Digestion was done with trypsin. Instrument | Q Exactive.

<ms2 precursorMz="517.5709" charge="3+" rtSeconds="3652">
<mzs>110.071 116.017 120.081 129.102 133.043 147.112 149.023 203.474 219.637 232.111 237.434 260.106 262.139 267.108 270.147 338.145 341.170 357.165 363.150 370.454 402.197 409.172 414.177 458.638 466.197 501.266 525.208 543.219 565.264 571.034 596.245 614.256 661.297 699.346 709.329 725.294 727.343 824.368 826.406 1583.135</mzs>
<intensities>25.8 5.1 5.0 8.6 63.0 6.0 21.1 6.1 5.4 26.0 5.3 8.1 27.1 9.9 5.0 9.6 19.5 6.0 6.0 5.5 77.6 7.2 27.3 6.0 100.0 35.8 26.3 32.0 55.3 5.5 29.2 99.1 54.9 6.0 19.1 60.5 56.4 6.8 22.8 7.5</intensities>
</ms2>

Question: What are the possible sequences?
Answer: EFHEAIVC[Carbamidomethyl]VGM[Oxidation]DK [very strong]

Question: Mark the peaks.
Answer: imm H = 110.071 | imm F = 120.081 | y1-H2O = 129.102 | imm C(cam) = 133.043 | y1 = 147.112 | int VC[Carbamidomethyl]-CO = 232.111 | int VC[Carbamidomethyl] = 260.106 | y2 = 262.139 | int HE = 267.108 | int HEA = 338.145 | y6 2+ = 363.150 | y4-CH4SO = 402.197 | y3 = 409.172 | b3 = 414.177 | y4 = 466.197 | y5-CH4SO = 501.266 | b4-H2O = 525.208 | b4 = 543.219 | y5 = 565.264 | b5-H2O = 596.245 | b5 = 614.256 | y6-CH4SO = 661.297 | a6 = 699.346 | b6-H2O = 709.329 | y6 = 725.294 | b6 = 727.343 | y7 = 824.368 | b7 = 826.406

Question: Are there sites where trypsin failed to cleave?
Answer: Count: 0.

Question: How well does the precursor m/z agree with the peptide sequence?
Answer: That is an error of +0.2 ppm, since the calculated m/z is 517.5708.

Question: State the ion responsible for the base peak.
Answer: The m/z 466.197 peak is y4, meaning the last 4 residues (GMDK), charge 1+.

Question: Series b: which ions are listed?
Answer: b3, b4, b5, b6 and b7.